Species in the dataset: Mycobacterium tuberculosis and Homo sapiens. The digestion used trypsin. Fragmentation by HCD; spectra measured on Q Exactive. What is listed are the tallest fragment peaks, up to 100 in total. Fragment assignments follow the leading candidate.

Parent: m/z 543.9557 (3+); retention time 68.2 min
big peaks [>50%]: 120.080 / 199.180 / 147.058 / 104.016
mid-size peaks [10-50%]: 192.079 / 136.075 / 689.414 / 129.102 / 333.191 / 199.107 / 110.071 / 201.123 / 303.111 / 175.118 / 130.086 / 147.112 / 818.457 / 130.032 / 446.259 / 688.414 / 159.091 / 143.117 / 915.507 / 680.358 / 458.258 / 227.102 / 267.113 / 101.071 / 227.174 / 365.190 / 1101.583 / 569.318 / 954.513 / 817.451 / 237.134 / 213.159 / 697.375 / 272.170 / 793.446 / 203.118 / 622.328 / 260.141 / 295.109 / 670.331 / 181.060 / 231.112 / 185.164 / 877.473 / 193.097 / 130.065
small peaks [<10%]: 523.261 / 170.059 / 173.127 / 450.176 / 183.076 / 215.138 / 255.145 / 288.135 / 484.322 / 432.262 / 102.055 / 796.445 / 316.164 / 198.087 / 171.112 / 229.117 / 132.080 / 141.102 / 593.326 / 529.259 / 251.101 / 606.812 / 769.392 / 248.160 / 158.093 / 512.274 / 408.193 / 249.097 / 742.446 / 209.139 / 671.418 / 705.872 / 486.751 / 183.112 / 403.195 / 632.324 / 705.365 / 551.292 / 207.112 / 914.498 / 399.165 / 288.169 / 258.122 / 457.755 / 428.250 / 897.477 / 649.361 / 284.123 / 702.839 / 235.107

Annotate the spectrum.
147.112 (y1) | 333.191 (y2) | 432.262 (y3) | 569.318 (y4) | 697.375 (y5) | 796.445 (y6) | 954.513 (y8) | 1101.583 (y9) | 551.292 (y9(2+)) | 129.102 (y1-H2O) | 130.086 (y1-NH3) | 316.164 (y2-NH3) | 680.358 (y5-NH3) | 606.812 (y10-NH3(2+)) | 365.190 (internal VQH) | 101.071 (Q immonium) | 110.071 (H immonium) | 120.080 (F immonium) | 159.091 (W immonium)

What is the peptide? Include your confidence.
ALLCQFGTVQHVWK
Chance of being right: 0.99
Other contenders: none

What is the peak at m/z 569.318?
m/z: 569.318 | Ion: y4 | Description: the last 4 residues (HVWK), charge 1+